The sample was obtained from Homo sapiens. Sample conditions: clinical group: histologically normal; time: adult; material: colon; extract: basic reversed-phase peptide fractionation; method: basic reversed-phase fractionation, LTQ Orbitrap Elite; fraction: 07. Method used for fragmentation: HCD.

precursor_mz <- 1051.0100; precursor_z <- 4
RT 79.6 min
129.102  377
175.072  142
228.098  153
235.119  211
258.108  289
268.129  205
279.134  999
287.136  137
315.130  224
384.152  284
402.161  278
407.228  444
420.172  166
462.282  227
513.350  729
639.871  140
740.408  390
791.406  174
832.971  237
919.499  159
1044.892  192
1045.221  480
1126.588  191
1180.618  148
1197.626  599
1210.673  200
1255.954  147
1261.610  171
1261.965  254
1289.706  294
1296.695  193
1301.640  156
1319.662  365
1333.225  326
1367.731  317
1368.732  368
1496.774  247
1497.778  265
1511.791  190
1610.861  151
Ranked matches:
1. SSTGSPTSPLNAEKLESEEDVSQAFLEAVAEEKPHVKPY (prob. 90%)
PTMs: none
Theoretical neutral mass: 4200.0386 Da
Precursor error: -6.6 ppm
Intensity explained: 52%
Bonds covered: 11 of 38
Protein match: Myosin light chain kinase, smooth muscle (MYLK, Q15746)
Location: 1772-1810
Precursor neutral mass: 4200.011 Da
Order not shown by the fragments: T3-S5, P6-E16, S17-L26, E31-K33, P34-V36, P38-Y39
What each peak is:
129.102  377 = unassigned
175.072  142 = b2
228.098  153 = unassigned
235.119  211 = int. PH
258.108  289 = b3-H2O
268.129  205 = unassigned
279.134  999 = y2
287.136  137 = int. SQA
315.130  224 = b4-H2O
384.152  284 = unassigned
402.161  278 = b5-H2O
407.228  444 = y3
420.172  166 = b5
462.282  227 = int. KPHV
513.350  729 = unassigned
639.871  140 = unassigned
740.408  390 = y6
791.406  174 = unassigned
832.971  237 = unassigned
919.499  159 = unassigned
1044.892  192 = unassigned
1045.221  480 = unassigned
1126.588  191 = y9
1180.618  148 = unassigned
1197.626  599 = y10
1210.673  200 = unassigned
1255.954  147 = unassigned
1261.610  171 = unassigned
1261.965  254 = unassigned
1289.706  294 = unassigned
1296.695  193 = y11
1301.640  156 = y23++
1319.662  365 = unassigned
1333.225  326 = unassigned
1367.731  317 = y12
1368.732  368 = y12 13C
1496.774  247 = y13
1497.778  265 = y13 13C
1511.791  190 = unassigned
1610.861  151 = unassigned